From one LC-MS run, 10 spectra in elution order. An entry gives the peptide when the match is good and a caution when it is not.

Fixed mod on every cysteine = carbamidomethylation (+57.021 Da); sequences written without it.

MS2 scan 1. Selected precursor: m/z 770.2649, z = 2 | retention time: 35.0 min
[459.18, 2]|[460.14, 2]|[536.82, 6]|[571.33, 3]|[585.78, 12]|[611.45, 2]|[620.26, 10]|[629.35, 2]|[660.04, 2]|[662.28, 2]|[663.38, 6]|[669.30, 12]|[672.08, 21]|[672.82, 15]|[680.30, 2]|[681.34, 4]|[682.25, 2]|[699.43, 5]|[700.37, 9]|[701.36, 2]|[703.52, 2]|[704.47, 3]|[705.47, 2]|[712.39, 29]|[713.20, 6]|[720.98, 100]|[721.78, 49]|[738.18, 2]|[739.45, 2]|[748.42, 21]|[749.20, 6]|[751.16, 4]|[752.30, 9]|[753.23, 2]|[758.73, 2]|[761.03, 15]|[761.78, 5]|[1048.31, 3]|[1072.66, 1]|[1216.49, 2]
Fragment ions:
662.28 → y5
585.78 → y9²⁺
669.30 → y10²⁺ +S(+79.97)
1072.66 → y9-H3PO4
536.82 → y9-H3PO4²⁺
620.26 → y10-H3PO4²⁺
720.98 → precursor-H3PO4²⁺
761.03 → precursor-H2O²⁺
Assignment: SDS(+79.97)PES(+79.97)DTEREK
Est. probability: 0.65
Alternatives: SDS(+79.97)PESDT(+79.97)EREK 0.20

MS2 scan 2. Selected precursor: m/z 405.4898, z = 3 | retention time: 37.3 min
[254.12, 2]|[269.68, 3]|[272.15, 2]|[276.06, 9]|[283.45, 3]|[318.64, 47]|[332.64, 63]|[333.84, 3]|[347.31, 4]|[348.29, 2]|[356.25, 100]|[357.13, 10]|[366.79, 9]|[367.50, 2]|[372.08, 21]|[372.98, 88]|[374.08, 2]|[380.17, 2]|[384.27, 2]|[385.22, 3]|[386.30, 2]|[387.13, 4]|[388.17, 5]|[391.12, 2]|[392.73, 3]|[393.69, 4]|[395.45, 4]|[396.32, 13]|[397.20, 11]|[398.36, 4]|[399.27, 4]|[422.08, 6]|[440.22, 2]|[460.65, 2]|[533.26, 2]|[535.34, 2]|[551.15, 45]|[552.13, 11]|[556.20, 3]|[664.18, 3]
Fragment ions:
422.08 → y3 +CDK
551.15 → y4 +E
276.06 → y4²⁺
664.18 → b5
332.64 → b5²⁺
372.98 → precursor-H3PO4³⁺
552.13 → y4 iso1
Assignment: HYS(+79.97)PVECDK
Est. probability: 0.80
Alternatives: HY(+79.97)SPVECDK 0.10

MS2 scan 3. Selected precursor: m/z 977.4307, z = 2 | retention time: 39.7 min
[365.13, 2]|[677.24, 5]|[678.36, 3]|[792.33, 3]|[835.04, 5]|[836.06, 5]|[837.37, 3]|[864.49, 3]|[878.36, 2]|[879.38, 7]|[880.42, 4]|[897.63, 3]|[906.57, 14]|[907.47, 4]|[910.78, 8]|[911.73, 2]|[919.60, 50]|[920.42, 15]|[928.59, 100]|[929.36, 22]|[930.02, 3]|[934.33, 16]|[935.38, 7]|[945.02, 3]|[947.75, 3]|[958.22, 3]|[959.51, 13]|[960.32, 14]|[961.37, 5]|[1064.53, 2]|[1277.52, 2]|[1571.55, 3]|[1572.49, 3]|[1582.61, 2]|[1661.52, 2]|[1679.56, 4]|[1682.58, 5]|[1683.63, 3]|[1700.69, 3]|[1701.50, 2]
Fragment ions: nothing assigned
Assignment: unidentified

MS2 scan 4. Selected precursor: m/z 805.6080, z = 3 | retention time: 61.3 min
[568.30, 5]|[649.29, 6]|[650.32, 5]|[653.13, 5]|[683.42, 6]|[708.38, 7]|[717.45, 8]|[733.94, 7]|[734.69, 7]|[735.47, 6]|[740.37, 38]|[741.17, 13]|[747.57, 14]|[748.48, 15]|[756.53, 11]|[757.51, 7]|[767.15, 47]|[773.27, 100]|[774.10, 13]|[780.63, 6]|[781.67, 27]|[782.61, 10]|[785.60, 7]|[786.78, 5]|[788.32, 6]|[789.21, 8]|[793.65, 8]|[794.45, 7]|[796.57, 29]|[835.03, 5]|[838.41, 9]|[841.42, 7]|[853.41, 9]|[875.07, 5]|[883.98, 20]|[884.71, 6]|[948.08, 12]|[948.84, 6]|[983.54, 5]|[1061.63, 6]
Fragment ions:
568.30 → y4
683.42 → y5 +D
740.37 → y6 +G
841.42 → y7 +T
717.45 → y11²⁺
781.67 → y12²⁺ +E
883.98 → y14²⁺ +GF
948.08 → y16²⁺ +GA
649.29 → b6
853.41 → b8 +GF
838.41 → b14²⁺
835.03 → y14-H3PO4²⁺
773.27 → precursor-H3PO4³⁺
741.17 → y6 iso1
Assignment: FEDEGAGFEES(+79.97)S(+79.97)ETGDYEEK
Est. probability: 0.80
Alternatives: none found

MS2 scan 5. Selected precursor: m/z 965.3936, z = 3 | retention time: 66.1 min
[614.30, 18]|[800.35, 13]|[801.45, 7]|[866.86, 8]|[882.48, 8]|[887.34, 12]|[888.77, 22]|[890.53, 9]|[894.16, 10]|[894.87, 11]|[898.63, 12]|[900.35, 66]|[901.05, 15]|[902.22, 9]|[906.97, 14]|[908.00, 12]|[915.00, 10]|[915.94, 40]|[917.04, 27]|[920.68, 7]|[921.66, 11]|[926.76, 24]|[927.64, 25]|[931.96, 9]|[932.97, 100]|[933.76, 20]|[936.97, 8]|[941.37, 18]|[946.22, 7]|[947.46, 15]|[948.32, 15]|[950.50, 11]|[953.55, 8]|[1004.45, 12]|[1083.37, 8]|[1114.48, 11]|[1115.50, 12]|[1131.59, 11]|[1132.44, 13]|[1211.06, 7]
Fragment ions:
614.30 → y6
800.35 → y8 +SV
887.34 → y9 +S
1115.50 → y11 +DI
890.53 → b14²⁺
1004.45 → b16²⁺ +DI
1211.06 → b21-H2O²⁺
932.97 → precursor-H3PO4³⁺
801.45 → y8 iso1
Assignment: T(+79.97)EAMTRDS(+79.97)SDEHCVDISSVGTPLAR
Est. probability: 0.25
Alternatives: T(+79.97)EAMTRDSS(+79.97)DEHCVDISSVGTPLAR 0.20; T(+79.97)EAMT(+79.97)RDSSDEHCVDISSVGTPLAR 0.10; TEAMTRDS(+79.97)S(+79.97)DEHCVDISSVGTPLAR 0.10

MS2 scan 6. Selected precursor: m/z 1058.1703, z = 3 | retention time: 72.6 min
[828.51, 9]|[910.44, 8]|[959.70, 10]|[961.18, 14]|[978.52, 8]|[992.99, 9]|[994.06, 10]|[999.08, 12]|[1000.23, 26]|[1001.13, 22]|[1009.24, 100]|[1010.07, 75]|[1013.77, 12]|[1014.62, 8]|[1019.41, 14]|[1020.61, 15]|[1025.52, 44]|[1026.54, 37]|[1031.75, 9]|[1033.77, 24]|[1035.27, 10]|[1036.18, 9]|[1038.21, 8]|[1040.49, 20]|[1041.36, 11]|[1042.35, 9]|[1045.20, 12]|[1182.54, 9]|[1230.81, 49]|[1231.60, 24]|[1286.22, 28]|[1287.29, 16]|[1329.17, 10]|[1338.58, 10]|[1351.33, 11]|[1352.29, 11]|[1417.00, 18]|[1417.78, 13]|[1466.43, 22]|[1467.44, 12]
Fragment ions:
1040.49 → y10
910.44 → y17²⁺
1230.81 → y23²⁺
1351.33 → y25²⁺ +IQ
1466.43 → y27²⁺ +VM
1417.00 → y26²⁺ or y27-H3PO4²⁺
1025.52 → precursor-H3PO4³⁺
1041.36 → y10 iso1
Assignment: LQVMIQPSEDIVRPENGPEQPQAGS(+79.97)SASK
Est. probability: 0.30
Alternatives: LQVMIQPSEDIVRPENGPEQPQAGSSAS(+79.97)K 0.25; LQVMIQPSEDIVRPENGPEQPQAGSS(+79.97)ASK 0.25; LQVMIQPS(+79.97)EDIVRPENGPEQPQAGSSASK 0.05

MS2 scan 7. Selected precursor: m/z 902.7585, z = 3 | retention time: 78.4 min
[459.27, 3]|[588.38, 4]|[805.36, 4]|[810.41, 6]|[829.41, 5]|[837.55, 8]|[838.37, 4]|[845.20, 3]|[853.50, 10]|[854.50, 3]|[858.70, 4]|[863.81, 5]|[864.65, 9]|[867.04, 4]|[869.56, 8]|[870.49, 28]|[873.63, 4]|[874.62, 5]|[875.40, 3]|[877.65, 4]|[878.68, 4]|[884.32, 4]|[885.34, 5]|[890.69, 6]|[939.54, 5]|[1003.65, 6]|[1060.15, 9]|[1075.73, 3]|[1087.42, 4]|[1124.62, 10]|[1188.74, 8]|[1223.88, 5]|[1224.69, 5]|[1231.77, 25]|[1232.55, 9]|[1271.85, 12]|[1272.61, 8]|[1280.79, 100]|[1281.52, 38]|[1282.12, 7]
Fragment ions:
459.27 → y4
588.38 → y5 +E
829.41 → y7 +QL
1087.42 → y9 +EE
810.41 → b14²⁺
939.54 → b16²⁺ +EE
1003.65 → b17²⁺ +Q
1060.15 → b18²⁺ +L
1124.62 → b19²⁺ +E
1188.74 → b20²⁺ +Q
1280.79 → b22²⁺ +AI
890.69 → b16-H3PO4²⁺
1075.73 → b19-H3PO4²⁺
1231.77 → b22-H3PO4²⁺
1271.85 → b22-H2O²⁺
870.49 → precursor-H3PO4³⁺
Assignment: RVPS(+79.97)PVSSEDDLQEEEQLEQAIK
Est. probability: 0.60
Alternatives: RVPSPVSS(+79.97)EDDLQEEEQLEQAIK 0.15; RVPSPVS(+79.97)SEDDLQEEEQLEQAIK 0.15

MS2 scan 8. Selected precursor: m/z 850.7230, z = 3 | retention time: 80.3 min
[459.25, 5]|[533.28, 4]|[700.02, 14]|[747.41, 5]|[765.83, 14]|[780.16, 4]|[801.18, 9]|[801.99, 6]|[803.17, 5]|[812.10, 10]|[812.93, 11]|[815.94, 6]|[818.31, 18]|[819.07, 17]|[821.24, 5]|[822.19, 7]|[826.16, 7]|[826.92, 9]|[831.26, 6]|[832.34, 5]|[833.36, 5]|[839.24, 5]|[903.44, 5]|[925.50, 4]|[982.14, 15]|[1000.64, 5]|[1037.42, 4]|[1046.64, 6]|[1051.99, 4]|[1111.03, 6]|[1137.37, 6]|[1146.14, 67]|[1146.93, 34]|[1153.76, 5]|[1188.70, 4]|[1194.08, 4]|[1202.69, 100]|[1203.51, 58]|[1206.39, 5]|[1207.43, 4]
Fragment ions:
459.25 → y4
1206.39 → b11
925.50 → b16²⁺
982.14 → b17²⁺ +L
1046.64 → b18²⁺ +E
1146.14 → b20²⁺ +QA
1202.69 → b21²⁺ +I
1153.76 → b21-H3PO4²⁺
818.31 → precursor-H3PO4³⁺
1207.43 → b11 iso1
Assignment: VPS(+79.97)PVSSEDDLQEEEQLEQAIK
Est. probability: 0.40
Alternatives: VPSPVS(+79.97)SEDDLQEEEQLEQAIK 0.10; VPSPVSS(+79.97)EDDLQEEEQLEQAIK 0.10

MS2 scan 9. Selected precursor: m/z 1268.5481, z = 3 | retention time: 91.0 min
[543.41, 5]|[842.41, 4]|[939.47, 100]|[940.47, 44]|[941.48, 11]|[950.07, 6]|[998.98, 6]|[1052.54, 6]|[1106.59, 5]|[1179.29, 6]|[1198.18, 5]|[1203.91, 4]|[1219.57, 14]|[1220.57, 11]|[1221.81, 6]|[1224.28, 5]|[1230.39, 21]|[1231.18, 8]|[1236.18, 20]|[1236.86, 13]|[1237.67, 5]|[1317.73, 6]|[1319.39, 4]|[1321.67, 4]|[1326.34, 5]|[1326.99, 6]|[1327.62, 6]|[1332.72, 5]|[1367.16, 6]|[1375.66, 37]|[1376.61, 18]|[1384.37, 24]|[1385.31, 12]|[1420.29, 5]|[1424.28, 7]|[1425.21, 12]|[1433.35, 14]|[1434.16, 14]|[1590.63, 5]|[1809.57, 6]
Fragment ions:
543.41 → y5
842.41 → y8 +PTT
939.47 → y9 +P
1052.54 → y10 +L
1106.59 → b11
1219.57 → b12 +L
1433.35 → b26²⁺
1327.62 → b25-H3PO4²⁺
1384.37 → b26-H3PO4²⁺
1236.18 → precursor-H3PO4³⁺
940.47 → y9 iso1
1220.57 → b12 iso1
Assignment: GHDLSPLASDILTNTS(+79.97)GS(+79.97)MDEGDDYLPPTTPAVEK
Est. probability: 0.10
Alternatives: GHDLSPLASDILT(+79.97)NTSGS(+79.97)MDEGDDYLPPTTPAVEK 0.05; GHDLSPLASDILTNT(+79.97)SGS(+79.97)MDEGDDYLPPTTPAVEK 0.05; GHDLSPLASDILT(+79.97)NTS(+79.97)GSMDEGDDYLPPTTPAVEK 0.05

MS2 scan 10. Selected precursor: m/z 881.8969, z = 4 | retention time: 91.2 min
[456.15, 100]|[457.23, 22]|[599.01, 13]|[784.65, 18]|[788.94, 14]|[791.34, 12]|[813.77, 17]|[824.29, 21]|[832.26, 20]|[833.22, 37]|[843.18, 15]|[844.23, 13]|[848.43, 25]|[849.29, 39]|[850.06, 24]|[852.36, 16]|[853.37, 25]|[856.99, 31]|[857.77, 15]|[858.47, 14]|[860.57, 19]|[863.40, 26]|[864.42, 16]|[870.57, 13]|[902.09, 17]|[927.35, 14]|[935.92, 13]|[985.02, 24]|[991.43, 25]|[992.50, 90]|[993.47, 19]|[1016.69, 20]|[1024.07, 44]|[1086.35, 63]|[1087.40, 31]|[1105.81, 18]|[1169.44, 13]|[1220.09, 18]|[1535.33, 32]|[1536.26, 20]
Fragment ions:
456.15 → y4
784.65 → y7 +SQL
599.01 → y11²⁺
853.37 → y15²⁺
1016.69 → y18²⁺ +PET
1220.09 → y21²⁺ +T(+79.97)PE
860.57 → b7
1535.33 → b26²⁺
902.09 → b15-H2O²⁺
856.99 → precursor-H3PO4⁴⁺
457.23 → y4 iso1
Assignment: LQCDVEDIIT(+79.97)PEPETS(+79.97)PPFPDLSSQLPPSR
Est. probability: 0.25
Alternatives: LQCDVEDIITPEPETS(+79.97)PPFPDLSS(+79.97)QLPPSR 0.20; LQCDVEDIITPEPETS(+79.97)PPFPDLS(+79.97)SQLPPSR 0.15; LQCDVEDIIT(+79.97)PEPET(+79.97)SPPFPDLSSQLPPSR 0.05

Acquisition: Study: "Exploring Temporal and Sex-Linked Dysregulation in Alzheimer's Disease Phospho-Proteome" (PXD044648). Sample origin: Mus musculus. The sample: material: hippocampus; time: 9 months of age; extract: TiO2-enriched phosphopeptides. Protease: trypsin. Fragmentation by CID; spectra measured on LTQ Orbitrap Elite. Low-resolution MS/MS; allow 0.5 m/z on fragment masses.